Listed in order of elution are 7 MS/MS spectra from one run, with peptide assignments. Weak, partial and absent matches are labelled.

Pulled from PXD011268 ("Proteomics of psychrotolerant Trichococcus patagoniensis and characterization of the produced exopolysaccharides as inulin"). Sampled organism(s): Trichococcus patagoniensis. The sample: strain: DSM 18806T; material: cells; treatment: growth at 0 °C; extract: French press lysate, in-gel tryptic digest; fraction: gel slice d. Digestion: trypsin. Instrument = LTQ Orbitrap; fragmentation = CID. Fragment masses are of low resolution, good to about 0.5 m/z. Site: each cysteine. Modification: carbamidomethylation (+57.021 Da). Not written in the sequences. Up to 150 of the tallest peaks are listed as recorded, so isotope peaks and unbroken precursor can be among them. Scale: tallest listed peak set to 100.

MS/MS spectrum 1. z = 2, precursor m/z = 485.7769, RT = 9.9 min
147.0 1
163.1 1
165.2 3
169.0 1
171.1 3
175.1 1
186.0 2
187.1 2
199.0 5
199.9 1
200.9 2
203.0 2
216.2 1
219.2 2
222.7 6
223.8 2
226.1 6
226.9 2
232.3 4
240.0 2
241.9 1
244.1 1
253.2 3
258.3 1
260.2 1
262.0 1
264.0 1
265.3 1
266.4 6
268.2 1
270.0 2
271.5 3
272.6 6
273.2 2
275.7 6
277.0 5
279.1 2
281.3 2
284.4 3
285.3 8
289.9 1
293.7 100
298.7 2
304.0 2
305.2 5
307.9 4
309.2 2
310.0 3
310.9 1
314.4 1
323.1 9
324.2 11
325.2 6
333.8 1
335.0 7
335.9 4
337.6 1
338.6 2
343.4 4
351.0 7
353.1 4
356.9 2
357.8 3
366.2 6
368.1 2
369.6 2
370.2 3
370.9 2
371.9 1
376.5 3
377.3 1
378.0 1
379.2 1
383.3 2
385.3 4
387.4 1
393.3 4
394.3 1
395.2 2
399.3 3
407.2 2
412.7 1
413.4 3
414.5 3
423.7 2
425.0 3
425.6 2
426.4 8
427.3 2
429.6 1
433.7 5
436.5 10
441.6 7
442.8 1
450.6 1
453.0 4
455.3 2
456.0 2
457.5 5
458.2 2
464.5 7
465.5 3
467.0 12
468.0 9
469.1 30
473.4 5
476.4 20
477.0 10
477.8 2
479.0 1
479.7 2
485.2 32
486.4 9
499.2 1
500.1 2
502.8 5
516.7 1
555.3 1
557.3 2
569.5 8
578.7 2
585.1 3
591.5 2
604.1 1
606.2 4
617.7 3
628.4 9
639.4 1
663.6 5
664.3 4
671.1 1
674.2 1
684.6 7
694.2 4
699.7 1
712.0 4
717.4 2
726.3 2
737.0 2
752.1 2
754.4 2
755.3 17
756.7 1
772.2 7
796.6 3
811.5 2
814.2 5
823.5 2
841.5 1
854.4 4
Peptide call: none found

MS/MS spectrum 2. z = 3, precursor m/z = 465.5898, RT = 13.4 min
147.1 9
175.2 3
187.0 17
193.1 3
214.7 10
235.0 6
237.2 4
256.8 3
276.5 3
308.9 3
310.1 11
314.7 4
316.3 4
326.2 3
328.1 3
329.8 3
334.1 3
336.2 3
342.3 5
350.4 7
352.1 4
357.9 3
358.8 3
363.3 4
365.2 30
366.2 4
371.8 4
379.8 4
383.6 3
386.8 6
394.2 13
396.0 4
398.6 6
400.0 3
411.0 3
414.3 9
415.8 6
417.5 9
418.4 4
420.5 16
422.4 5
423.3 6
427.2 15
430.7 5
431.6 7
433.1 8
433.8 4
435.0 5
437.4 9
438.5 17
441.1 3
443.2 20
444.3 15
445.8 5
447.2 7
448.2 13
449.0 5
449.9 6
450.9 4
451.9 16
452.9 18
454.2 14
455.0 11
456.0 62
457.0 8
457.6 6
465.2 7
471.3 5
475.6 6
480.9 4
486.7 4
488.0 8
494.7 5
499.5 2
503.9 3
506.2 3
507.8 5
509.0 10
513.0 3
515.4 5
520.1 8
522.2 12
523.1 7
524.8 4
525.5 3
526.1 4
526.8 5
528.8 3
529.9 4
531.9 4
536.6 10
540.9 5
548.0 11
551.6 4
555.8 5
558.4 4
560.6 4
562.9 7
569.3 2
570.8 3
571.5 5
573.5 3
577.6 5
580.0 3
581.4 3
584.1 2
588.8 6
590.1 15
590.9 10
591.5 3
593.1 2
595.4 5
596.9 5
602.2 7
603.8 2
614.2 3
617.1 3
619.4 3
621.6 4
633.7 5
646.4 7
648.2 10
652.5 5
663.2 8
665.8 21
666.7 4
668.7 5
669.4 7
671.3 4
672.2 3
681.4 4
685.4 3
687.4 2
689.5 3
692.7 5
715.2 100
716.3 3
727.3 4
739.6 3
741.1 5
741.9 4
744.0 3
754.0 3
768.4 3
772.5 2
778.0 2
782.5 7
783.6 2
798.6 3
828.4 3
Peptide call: none found

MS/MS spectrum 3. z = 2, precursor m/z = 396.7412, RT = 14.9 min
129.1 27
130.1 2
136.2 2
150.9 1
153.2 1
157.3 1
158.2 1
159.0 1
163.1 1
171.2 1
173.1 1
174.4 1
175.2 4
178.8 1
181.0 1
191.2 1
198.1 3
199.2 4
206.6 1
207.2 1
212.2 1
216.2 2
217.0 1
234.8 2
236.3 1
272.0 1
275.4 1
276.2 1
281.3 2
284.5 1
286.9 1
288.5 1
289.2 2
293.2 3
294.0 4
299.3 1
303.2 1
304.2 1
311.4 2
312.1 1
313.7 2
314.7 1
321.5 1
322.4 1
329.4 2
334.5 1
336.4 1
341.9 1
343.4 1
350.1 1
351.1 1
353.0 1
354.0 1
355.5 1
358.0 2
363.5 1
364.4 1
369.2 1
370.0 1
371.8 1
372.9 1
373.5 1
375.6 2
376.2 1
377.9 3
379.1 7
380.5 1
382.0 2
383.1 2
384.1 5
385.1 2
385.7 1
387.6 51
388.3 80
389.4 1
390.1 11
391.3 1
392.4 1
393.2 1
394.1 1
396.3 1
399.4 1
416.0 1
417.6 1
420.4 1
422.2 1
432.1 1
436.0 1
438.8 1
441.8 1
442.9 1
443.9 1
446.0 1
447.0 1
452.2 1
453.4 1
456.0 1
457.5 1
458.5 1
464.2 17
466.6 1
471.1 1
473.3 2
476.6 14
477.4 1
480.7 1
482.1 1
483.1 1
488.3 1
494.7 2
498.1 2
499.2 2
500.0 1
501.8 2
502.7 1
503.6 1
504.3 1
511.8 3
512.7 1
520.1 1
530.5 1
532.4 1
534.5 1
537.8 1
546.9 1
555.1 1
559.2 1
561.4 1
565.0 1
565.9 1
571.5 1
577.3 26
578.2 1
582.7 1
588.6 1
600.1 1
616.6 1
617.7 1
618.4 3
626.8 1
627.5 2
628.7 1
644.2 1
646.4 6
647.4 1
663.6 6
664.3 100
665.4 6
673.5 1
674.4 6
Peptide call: KSIAAFR (moderate)
Ions assigned: y1 (175.2); y4 (464.2); y5 (577.3); y6 (664.3); b2 (216.2); b3 (329.4); b6 (618.4); y6-H2O (646.4); b2-H2O (198.1); b2-NH3 (199.2); b3-H2O (311.4); b4-NH3 (383.1); precursor-H2O(2+) (387.6); y5 13C (578.2); y6-H2O 13C (647.4); y6 13C (665.4)

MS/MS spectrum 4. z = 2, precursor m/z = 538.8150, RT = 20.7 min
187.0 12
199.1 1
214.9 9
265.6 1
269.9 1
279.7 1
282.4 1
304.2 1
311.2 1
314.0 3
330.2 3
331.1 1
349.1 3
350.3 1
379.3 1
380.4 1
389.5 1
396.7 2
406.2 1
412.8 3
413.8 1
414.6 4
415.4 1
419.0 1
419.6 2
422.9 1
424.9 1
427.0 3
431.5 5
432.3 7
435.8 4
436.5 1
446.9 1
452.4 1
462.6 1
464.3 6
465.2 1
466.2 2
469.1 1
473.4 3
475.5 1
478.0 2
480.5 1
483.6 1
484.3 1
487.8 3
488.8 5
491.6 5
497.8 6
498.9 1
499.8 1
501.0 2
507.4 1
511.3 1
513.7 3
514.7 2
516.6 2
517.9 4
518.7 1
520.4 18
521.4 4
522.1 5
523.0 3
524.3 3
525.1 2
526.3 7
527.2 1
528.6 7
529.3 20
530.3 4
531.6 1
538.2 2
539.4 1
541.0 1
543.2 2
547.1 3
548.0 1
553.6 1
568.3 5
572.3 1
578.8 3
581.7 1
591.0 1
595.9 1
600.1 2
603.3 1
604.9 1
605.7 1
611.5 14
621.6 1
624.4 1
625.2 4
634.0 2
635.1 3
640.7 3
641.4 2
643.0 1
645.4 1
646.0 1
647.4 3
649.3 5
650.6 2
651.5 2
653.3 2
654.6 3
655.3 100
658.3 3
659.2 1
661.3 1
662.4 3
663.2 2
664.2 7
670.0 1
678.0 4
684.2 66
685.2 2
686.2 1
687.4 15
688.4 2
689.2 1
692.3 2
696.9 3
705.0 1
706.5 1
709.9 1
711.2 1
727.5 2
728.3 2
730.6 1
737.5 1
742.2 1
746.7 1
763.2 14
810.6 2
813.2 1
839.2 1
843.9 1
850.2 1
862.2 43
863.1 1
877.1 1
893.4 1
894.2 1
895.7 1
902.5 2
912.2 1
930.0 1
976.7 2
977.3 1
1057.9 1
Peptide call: TIVVEVSTTK (weak)
Ions assigned: y3 (349.1); y6 (664.2); y7 (763.2); y8 (862.2); b2 (214.9); b3 (314.0); b7 (728.3); a2 (187.0); y8 13C (863.1)

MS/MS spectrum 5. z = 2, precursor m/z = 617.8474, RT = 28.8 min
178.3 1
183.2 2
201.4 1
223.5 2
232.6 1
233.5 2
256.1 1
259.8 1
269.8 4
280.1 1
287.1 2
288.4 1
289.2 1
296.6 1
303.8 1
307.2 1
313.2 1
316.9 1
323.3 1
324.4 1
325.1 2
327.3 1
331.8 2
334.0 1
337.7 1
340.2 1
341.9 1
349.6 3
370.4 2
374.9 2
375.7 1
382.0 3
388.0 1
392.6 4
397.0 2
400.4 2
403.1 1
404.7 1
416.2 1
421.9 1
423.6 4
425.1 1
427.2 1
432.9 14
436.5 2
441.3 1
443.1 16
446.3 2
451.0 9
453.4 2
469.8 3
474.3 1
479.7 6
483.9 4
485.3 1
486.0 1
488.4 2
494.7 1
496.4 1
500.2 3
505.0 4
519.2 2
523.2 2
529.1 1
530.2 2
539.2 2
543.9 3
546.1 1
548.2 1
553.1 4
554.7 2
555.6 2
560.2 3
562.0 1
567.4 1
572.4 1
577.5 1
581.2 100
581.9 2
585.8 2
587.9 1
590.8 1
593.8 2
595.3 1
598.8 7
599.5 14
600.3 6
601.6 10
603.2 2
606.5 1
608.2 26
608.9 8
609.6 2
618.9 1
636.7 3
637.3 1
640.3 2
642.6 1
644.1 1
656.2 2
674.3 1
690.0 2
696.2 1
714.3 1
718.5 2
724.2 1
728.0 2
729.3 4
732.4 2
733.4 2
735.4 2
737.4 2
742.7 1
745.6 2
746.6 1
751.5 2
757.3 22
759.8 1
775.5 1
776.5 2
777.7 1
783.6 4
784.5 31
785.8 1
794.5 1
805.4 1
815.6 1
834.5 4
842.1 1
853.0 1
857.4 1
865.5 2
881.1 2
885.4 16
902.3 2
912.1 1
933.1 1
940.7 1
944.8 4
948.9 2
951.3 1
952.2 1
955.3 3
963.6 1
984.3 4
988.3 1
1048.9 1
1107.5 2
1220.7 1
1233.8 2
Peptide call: YSVTPAQLSIR (moderate)
Ions assigned: y3 (374.9); y7 (784.5); y7(2+) (392.6); y8 (885.4); y8(2+) (443.1); y9 (984.3); b4 (451.0); b4-H2O (432.9); b5-H2O (530.2); b7-H2O (729.3); precursor-H2O(2+) (608.9)

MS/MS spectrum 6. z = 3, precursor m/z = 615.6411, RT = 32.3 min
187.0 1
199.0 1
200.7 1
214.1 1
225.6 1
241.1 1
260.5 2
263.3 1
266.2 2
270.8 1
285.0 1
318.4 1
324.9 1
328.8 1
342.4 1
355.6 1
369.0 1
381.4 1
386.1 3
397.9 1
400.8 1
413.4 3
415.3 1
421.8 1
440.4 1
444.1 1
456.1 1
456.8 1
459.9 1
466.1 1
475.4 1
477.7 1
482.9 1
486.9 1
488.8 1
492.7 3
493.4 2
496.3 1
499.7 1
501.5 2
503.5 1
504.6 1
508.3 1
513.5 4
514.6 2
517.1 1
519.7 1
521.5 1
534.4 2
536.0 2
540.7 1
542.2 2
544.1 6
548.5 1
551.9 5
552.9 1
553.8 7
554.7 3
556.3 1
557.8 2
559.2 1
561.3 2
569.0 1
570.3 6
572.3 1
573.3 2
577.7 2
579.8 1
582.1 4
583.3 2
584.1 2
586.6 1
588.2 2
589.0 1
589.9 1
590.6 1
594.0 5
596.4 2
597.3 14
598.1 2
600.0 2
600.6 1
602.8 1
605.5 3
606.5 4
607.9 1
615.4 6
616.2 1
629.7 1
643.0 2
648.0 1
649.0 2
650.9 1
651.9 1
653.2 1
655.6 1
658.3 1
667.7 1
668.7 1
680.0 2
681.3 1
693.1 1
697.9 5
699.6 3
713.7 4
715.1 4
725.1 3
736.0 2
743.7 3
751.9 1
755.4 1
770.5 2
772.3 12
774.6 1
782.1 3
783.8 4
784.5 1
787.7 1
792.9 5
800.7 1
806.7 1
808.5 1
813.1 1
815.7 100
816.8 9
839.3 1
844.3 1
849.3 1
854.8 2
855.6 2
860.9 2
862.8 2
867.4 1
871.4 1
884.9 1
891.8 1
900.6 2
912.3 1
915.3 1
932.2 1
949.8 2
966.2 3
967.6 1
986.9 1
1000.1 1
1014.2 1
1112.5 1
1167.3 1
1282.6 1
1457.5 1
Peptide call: TISNM[+15.9949]DLAAMQDHLIR (strong)
Calculated monoisotopic mass: 1843.8921 Da
Mass error: +5.1 ppm
Cleavages seen: 3 of 15
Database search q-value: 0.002
From protein: tRNA pseudouridine synthase A (truA, A0A2T5IM93)
Ions assigned: y13(2+) (772.3); y14(2+) (815.7); y15(3+) (582.1)

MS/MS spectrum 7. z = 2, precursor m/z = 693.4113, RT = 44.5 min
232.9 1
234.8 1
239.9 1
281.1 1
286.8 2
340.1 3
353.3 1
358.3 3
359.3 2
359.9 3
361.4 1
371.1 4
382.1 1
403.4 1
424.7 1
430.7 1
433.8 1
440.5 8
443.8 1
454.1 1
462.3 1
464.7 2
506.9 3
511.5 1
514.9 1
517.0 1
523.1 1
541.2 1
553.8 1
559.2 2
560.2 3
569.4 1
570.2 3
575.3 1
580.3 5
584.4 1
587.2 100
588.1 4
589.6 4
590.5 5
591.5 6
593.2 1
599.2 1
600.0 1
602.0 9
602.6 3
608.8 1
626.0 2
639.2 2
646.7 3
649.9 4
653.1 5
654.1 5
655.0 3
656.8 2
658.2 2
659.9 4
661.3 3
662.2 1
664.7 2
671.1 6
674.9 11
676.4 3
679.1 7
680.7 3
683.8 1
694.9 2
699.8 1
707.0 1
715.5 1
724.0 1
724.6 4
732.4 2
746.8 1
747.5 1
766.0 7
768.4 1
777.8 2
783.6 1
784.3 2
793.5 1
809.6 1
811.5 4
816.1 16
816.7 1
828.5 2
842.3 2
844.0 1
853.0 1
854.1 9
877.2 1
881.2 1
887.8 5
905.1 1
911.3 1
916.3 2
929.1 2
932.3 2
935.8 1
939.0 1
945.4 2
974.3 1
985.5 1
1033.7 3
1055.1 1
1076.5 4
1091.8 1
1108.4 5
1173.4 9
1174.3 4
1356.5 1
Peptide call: IVPFLTLPGTAEK (moderate)
Ions assigned: y6 (602.0); y8 (816.1); y10 (1076.5); y11 (1173.4); y11(2+) (587.2); b5 (570.2); b6 (671.1); b7 (784.3); b6-H2O (653.1); y11 13C (1174.3)